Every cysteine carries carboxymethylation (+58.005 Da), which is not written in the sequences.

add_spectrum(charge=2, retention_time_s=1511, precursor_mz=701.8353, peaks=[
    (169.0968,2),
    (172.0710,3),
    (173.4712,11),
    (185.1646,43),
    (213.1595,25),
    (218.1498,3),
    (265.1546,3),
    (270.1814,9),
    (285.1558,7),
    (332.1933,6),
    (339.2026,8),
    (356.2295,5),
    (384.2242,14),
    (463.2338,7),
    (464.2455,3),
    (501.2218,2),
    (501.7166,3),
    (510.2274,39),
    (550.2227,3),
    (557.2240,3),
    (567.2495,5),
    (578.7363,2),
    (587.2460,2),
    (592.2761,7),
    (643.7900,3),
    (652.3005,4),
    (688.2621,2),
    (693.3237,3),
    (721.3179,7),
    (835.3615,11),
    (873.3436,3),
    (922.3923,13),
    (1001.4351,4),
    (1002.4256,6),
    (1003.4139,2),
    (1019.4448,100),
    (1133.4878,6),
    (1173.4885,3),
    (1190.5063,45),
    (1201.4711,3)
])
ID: VLGNPSNEEMNAK [99%]
Elemental formula: C57H95N17O22S | Mass error: +0.2 ppm | Bond coverage: 11 of 12 | Residues whose order the peaks leave open: A12-K13
Identified fragments:
mz,ion
172.0710,internal-GN
185.1646,a2
213.1595,b2
218.1498,y2
270.1814,b3
285.1558,internal-LGN
332.1933,y3
356.2295,a4
384.2242,b4
463.2338,y4
464.2455,b5-NH3
501.2218,y9-H2O++
501.7166,y9-NH3++
510.2274,y9++
557.2240,internal-PSNEE
567.2495,y10++
587.2460,y11-NH3++
592.2761,y5
643.7900,y12-NH3++
652.3005,y12++
688.2621,internal-PSNEEM
693.3237,precursor-NH3++
721.3179,y6
835.3615,y7
922.3923,y8
1001.4351,y9-H2O
1002.4256,y9-NH3
1019.4448,y9
1133.4878,y10
1173.4885,y11-NH3
1190.5063,y11

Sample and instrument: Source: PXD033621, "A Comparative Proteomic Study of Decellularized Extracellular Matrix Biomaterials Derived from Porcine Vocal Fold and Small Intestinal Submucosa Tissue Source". Sample from Sus scrofa. Enzyme: trypsin. MS instrument: Orbitrap Fusion.